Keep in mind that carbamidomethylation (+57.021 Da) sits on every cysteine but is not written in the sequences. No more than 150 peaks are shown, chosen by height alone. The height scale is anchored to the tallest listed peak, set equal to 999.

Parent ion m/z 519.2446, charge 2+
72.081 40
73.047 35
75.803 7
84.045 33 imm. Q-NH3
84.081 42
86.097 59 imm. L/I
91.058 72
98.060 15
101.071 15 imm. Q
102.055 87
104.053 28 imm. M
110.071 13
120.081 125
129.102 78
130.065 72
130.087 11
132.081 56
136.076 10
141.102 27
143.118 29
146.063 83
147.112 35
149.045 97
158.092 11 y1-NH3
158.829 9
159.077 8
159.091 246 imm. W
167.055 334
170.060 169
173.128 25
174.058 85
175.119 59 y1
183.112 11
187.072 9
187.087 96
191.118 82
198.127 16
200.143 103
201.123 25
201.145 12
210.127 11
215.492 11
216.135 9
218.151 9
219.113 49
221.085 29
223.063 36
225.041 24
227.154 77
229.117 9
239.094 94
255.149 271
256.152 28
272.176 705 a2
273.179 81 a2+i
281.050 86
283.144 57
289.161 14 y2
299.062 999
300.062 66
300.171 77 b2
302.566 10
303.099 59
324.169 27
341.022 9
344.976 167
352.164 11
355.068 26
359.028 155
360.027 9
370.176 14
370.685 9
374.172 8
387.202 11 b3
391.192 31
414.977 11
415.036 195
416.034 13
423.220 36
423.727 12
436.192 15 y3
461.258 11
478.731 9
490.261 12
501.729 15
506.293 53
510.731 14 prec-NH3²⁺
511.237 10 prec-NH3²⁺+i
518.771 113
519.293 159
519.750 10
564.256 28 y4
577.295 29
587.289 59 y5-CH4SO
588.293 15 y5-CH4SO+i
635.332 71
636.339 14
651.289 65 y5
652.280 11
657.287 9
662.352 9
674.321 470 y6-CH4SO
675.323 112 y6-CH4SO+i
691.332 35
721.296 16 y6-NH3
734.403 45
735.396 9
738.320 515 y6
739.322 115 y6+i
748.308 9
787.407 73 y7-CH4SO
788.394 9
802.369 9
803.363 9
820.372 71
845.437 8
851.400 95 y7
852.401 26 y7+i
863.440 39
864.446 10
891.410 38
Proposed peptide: WISSQM[Oxidation]NR
Est. probability: 0.99
Not ruled out: none in contention
Modifications: oxidation on M6
Elemental formula: C43H68N14O14S
Intensity explained: 35%
Bonds covered: 7 of 7
Measured neutral mass: 1036.475 Da
Order not shown by the fragments: none

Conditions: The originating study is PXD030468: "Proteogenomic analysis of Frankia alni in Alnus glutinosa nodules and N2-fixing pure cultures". Conditions of this sample: organism: Frankia alni; strain: ACN14a. Enzymatic digestion was performed using trypsin. The mass spectrometer used for acquisition was Q Exactive HF.